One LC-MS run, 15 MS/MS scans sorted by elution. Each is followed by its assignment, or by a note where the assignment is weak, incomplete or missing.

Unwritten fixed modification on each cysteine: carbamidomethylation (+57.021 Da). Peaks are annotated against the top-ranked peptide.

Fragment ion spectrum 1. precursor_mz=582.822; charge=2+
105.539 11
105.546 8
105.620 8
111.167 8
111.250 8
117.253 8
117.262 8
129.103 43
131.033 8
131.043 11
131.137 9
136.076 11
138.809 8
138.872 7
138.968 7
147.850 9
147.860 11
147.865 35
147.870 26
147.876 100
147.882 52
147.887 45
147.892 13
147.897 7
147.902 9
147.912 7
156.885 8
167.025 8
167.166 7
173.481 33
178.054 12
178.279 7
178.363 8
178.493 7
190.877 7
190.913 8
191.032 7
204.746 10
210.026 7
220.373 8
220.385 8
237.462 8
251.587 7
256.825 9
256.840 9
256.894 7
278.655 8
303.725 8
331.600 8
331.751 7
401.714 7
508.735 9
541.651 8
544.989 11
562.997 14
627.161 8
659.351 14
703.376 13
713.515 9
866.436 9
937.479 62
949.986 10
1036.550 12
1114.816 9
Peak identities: 937.479 y8 | 703.376 y6 | 1036.550 y9 | 136.076 imm. Y | 866.436 y7
Proposed sequence: KVAYTVEQAR (strong, 90%)

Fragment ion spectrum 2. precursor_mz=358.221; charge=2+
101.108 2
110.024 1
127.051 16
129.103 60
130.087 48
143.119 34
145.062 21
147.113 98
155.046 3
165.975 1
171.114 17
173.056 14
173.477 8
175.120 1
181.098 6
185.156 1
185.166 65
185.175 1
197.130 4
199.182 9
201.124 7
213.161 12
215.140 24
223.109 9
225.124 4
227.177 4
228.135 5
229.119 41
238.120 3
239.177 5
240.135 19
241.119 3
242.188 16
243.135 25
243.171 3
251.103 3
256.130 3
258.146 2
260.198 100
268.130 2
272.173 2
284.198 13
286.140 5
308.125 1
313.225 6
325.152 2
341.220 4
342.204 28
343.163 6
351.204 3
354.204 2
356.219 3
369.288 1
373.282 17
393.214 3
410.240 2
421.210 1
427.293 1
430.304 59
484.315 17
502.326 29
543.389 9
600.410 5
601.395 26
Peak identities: 260.198 y2 | 147.113 y1 | 129.103 y1-H2O | 430.304 y4 | 130.087 y1-NH3 | 143.119 int GL-CO | 145.062 a2 | 373.282 y3 | 171.114 int GL | 242.188 y2-H2O | 173.056 b2 | 284.198 int LGI | 199.182 int II-CO | 543.389 y5 | 343.163 b4 | 600.410 y6 | 286.140 b3 | 228.135 int GLG | 341.220 int GLGI | 227.177 int II | 243.171 y2-NH3 | 155.046 b2-H2O | 101.108 imm. K | 325.152 b4-H2O | 268.130 b3-H2O | 258.146 a3
Proposed sequence: DGLGIIK (very strong, 99%)

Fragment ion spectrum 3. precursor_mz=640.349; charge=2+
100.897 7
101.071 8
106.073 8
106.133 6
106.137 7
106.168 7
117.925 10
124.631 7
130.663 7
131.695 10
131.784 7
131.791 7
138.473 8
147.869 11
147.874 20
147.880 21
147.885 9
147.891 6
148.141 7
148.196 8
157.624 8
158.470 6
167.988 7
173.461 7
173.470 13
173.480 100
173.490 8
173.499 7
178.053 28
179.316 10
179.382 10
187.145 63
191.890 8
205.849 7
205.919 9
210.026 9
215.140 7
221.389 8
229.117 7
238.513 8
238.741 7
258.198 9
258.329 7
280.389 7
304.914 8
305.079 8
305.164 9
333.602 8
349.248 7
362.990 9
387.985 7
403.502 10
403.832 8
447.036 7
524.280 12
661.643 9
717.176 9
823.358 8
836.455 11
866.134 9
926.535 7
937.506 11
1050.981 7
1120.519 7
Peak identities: 187.145 a2 | 524.280 y9-H2O(2+) | 836.455 y7 | 937.506 y8 | 305.164 y5(2+) | 101.071 imm. Q | 215.140 b2
Proposed sequence: TIQTLNELYGK (strong, 90%)

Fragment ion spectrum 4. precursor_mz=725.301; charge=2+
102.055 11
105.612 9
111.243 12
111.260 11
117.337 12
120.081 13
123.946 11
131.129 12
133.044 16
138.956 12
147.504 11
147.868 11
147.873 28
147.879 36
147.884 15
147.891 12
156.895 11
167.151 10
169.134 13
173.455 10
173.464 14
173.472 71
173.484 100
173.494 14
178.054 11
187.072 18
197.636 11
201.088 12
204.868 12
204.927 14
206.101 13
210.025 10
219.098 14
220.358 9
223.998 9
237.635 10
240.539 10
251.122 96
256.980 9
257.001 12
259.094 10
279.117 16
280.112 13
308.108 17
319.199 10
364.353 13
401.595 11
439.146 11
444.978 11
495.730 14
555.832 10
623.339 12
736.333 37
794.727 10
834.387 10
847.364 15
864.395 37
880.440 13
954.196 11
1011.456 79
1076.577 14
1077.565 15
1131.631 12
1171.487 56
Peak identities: 251.122 a2 | 1011.456 y8 | 1171.487 y9 | 736.333 y6 | 864.395 y7 | 279.117 b2 | 133.044 imm. C(cam) | 847.364 y7-NH3 | 120.081 imm. F | 102.055 imm. E | 439.146 b3 | 319.199 y3
Proposed sequence: MFCFQCQETAK (very strong, 99%)

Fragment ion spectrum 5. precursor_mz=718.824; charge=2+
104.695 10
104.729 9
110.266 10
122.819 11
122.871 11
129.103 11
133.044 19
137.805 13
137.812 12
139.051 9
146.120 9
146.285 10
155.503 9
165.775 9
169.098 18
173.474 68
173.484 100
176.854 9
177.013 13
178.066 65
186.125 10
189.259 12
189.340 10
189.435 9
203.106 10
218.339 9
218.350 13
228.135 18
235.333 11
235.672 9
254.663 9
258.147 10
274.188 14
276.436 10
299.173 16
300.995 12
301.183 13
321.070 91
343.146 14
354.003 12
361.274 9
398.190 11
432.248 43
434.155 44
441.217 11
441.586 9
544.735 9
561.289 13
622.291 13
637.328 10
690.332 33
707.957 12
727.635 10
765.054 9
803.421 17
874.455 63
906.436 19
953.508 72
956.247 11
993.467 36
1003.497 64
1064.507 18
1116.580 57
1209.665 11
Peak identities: 321.070 b2 | 1003.497 y9 | 874.455 y8 | 1116.580 y10 | 434.155 b3 | 432.248 y4 | 690.332 y6 | 133.044 a1 | 803.421 y7 | 561.289 y5 | 129.103 y1-H2O | 258.147 y2-H2O
Proposed sequence: CCLEALEEGVEK (very strong, 99%)

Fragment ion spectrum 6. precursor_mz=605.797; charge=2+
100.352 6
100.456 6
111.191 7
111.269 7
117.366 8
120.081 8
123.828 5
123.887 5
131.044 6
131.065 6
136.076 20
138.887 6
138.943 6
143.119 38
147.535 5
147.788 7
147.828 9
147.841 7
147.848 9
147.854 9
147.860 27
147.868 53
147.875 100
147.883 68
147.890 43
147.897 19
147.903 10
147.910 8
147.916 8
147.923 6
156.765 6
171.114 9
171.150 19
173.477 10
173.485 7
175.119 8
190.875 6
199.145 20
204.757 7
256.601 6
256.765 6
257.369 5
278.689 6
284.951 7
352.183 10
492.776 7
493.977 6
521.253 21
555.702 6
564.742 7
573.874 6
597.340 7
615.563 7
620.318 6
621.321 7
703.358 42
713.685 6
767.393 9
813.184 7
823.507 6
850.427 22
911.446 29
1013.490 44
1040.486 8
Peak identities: 143.119 a2 | 911.446 y9 | 521.253 y5 | 171.114 b2 | 767.393 y7 | 1040.486 y10 | 120.081 imm. F | 175.119 y1 | 620.318 y6
Proposed sequence: GIEGSFVSGMAR (strong, 90%)

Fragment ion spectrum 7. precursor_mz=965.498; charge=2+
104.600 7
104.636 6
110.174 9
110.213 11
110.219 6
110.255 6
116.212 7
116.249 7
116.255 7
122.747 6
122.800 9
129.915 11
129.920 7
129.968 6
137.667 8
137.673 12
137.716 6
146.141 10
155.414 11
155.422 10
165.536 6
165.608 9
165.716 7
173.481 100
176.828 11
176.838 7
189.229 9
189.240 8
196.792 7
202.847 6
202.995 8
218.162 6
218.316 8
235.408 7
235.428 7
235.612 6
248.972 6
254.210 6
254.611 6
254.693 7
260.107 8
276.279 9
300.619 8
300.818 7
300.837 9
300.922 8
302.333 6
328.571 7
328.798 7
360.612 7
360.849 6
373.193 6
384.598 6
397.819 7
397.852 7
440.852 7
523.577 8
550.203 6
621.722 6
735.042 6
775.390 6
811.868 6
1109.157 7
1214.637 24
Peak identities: 1214.637 y10 | 260.107 b2 | 373.193 b3 | 775.390 y6
Proposed sequence: MQIITEPQTIQQACLR (strong, 90%)

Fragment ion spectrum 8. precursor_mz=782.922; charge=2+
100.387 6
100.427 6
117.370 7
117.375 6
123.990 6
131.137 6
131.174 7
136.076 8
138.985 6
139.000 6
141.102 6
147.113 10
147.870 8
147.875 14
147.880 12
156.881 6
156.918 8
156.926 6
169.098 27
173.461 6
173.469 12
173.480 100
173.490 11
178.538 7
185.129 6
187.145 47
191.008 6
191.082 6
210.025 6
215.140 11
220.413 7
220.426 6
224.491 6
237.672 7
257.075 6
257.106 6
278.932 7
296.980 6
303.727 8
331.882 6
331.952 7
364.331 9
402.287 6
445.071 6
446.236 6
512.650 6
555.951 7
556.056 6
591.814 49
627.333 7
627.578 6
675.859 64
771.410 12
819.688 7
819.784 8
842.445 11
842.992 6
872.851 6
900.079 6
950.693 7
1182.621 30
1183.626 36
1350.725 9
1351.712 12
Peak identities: 675.859 y13(2+) | 591.814 y11(2+) | 187.145 a2 | 1183.626 y11+i | 1182.621 y11 | 771.410 y7 | 215.140 b2 | 842.445 y8 | 147.113 y1 | 136.076 imm. Y | 627.333 y12(2+)
Proposed sequence: TIPAPDKAGAYSFVK (strong, 90%)

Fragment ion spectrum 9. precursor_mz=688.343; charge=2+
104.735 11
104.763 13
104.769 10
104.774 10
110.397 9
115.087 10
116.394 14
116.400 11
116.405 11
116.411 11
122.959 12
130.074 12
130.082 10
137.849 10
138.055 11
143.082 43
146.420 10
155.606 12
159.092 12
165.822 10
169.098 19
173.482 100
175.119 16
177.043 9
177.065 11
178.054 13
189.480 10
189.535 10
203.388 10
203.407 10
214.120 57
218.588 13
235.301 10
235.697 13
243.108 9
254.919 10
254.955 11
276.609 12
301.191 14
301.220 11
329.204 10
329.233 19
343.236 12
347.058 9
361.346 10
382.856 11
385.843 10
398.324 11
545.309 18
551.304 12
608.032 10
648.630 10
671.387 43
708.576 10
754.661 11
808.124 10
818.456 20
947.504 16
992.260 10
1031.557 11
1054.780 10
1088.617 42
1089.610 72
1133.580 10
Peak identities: 671.387 y6 | 818.456 y7 | 947.504 y8 | 175.119 y1 | 159.092 imm. W | 1133.580 y9 | 243.108 b2
Proposed sequence: QNWEFPQLASR (strong, 90%)

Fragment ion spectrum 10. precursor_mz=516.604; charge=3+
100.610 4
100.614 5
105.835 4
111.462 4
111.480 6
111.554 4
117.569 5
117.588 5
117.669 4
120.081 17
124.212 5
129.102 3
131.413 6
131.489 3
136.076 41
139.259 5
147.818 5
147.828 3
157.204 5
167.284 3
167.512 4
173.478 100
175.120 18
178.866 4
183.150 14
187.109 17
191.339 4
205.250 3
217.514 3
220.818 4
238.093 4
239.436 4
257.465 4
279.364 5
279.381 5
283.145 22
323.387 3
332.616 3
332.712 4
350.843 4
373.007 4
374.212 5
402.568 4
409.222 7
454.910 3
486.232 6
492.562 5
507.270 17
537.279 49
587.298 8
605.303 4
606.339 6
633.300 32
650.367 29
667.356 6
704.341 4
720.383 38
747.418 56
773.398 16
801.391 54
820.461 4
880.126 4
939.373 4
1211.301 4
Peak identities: 747.418 y6 | 801.391 b7 | 537.279 y4 | 136.076 imm. Y | 633.300 b5 | 650.367 y5 | 175.120 y1 | 120.081 imm. F | 187.109 a2 | 773.398 a7 | 409.222 y3 | 486.232 b4 | 667.356 y11(2+) | 374.212 y6(2+) | 605.303 a5
Proposed sequence: DVDRFPAPLQAYR (very strong, 99%)

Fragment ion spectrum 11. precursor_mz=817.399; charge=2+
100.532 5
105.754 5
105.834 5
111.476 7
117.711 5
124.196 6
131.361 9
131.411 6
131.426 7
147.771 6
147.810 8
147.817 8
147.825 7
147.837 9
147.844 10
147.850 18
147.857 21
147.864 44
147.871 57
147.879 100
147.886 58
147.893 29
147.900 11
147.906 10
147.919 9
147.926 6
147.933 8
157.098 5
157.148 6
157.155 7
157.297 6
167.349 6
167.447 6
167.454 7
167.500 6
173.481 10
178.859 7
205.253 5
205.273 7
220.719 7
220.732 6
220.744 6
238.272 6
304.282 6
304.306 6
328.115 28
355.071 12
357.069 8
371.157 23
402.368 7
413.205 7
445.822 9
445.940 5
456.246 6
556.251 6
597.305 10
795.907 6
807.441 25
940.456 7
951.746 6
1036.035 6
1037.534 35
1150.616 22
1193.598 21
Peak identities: 328.115 b3 | 1193.598 y11 | 597.305 y11(2+) | 940.456 y8
Proposed sequence: DPDIPGVACYISQAK (weak, 60%)

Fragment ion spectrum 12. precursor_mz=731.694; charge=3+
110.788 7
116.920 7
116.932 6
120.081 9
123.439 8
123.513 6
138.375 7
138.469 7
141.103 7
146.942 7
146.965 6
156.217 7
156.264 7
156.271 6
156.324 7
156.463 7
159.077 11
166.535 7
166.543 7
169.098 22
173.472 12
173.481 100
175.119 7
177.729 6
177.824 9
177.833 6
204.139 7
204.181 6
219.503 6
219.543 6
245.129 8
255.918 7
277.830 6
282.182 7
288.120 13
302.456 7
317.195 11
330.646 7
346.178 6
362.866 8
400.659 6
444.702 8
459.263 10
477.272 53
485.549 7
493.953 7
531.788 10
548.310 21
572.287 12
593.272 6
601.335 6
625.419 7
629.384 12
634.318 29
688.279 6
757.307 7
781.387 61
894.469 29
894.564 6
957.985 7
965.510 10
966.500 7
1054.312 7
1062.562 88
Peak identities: 1062.562 y10 | 781.387 y7 | 634.318 y6 | 894.469 y8 | 288.120 b3 | 159.077 b2 | 317.195 y3 | 531.788 y10(2+) | 965.510 y9 | 120.081 imm. F | 282.182 int PAL | 757.307 b8-H2O | 175.119 y1 | 688.279 b7
Proposed sequence: TGEVDDASLAATPALFTTDAAR (strong, 90%)

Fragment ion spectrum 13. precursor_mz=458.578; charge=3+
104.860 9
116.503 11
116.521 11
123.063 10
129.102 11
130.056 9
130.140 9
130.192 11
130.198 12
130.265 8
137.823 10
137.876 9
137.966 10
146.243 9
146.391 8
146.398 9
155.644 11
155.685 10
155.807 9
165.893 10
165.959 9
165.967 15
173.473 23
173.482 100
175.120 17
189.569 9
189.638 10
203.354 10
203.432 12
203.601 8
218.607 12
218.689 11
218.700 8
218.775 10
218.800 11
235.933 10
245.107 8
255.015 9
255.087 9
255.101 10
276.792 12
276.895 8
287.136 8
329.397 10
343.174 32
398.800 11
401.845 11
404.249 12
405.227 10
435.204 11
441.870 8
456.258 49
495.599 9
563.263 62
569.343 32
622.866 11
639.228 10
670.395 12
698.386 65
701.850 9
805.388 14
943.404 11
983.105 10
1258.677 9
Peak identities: 698.386 b6 | 563.263 y5 | 456.258 b4 | 343.174 b3 | 569.343 b5 | 175.120 y1 | 805.388 y7 | 670.395 a6 | 435.204 y3 | 287.136 y2-NH3
Proposed sequence: RADLIEIGAMER (very strong, 99%)

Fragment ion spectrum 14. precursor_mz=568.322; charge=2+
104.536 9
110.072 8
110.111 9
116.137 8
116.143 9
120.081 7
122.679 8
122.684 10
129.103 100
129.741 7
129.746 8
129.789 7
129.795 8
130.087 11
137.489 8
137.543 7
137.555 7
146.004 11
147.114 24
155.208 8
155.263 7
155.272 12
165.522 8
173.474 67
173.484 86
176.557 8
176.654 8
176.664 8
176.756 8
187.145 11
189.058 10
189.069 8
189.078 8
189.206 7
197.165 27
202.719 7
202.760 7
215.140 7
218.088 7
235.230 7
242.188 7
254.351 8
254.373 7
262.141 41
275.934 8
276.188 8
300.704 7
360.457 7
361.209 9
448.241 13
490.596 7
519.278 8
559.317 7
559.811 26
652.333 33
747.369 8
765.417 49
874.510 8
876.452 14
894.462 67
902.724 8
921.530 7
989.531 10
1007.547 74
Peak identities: 129.103 y1-H2O | 1007.547 y9 | 894.462 y8 | 765.417 y7 | 262.141 y2 | 652.333 y6 | 559.811 precursor-NH3(2+) | 147.114 y1 | 876.452 y8-H2O | 448.241 y4 | 130.087 y1-NH3 | 989.531 b9 | 361.209 y3 | 874.510 b8 | 559.317 precursor-H2O(2+) | 120.081 imm. F | 242.188 b2
Proposed sequence: KLELGFSVDK (very strong, 99%)

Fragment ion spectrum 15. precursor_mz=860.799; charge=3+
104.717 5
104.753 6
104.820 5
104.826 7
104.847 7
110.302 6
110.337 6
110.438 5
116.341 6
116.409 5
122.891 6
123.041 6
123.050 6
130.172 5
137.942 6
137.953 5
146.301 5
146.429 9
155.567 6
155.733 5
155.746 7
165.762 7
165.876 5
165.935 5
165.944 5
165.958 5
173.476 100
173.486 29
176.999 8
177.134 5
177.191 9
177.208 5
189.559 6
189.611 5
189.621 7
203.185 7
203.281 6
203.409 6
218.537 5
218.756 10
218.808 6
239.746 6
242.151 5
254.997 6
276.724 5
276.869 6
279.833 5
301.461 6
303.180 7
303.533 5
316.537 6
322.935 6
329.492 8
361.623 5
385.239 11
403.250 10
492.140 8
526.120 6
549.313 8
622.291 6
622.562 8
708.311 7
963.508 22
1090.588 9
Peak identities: 963.508 y8 | 1090.588 b11 | 549.313 y4 | 303.180 y2
Proposed sequence: GIIVAHPDSSLLLSDVSQQAFVQR (weak, 60%)

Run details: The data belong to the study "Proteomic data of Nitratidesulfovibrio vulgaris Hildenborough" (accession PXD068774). organism=Nitratidesulfovibrio vulgaris str. Hildenborough. Proteolysis: trypsin. Data were collected with HCD fragmentation on Orbitrap Fusion.